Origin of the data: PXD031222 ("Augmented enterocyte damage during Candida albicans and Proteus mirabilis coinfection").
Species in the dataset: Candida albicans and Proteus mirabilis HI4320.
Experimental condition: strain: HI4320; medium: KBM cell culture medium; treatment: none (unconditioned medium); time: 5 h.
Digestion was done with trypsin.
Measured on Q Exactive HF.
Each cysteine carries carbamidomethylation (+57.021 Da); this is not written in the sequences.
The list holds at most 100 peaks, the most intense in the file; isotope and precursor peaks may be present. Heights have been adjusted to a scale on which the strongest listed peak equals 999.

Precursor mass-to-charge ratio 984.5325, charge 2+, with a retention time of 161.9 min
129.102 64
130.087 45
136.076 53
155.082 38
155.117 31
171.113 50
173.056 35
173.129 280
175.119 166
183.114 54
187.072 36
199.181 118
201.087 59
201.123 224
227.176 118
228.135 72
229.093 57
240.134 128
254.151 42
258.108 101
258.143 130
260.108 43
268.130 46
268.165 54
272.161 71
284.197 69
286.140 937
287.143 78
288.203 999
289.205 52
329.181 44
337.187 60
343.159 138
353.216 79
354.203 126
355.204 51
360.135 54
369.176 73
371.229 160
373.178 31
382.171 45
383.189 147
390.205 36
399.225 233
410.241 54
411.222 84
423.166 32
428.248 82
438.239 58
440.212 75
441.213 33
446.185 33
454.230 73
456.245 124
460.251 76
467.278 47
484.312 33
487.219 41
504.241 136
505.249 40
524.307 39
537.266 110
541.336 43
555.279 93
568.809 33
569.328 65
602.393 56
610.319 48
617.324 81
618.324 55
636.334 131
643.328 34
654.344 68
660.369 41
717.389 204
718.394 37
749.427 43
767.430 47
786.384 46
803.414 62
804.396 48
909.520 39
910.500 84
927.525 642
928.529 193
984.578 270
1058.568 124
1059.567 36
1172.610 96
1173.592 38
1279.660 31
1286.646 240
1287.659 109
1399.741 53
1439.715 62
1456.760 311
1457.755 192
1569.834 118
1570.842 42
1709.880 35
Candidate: GDLIIGINNMPIGSLGDLR
Estimated probability: 99%
Other possibilities: none in contention
Modified residues: none
Formula: C85H146N24O27S
Precursor mass error: -0.3 ppm
Intensity explained: 64%
Protein: Protease (degQ, B4EXL6)
Observed mass: 1967.050 Da
Residues whose order the peaks leave open: G1-D2, P11-I12, S14-L15, G16-D17
What each peak is: 175.119 -> y1, 288.203 -> y2, 460.251 -> y4, 660.369 -> y6, 717.389 -> y7, 927.525 -> y9, 1058.568 -> y10, 1172.610 -> y11, 1286.646 -> y12, 1399.741 -> y13, 1456.760 -> y14, 1569.834 -> y15, 173.056 -> b2, 286.140 -> b3, 399.225 -> b4, 569.328 -> b6, 910.500 -> b9, 909.520 -> y9-H2O, 1439.715 -> y14-NH3, 268.130 -> b3-H2O, 258.143 -> a3, 371.229 -> a4, 541.336 -> a6, 171.113 -> int. IG, 173.129 -> int. SL-CO, 183.114 -> int. SL-H2O, 199.181 -> int. LI-CO, 201.123 -> int. SL, 227.176 -> int. LI, 228.135 -> int. IN, 229.093 -> int. NN, 268.165 -> int. PIG, 284.197 -> int. IIG, 360.135 -> int. NNM, 287.143 -> b3 M+1, 289.205 -> y2 M+1, 718.394 -> y7 M+1, 928.529 -> y9 M+1, 1059.567 -> y10 M+1, 1287.659 -> y12 M+1, 1457.755 -> y14 M+1, 1570.842 -> y15 M+1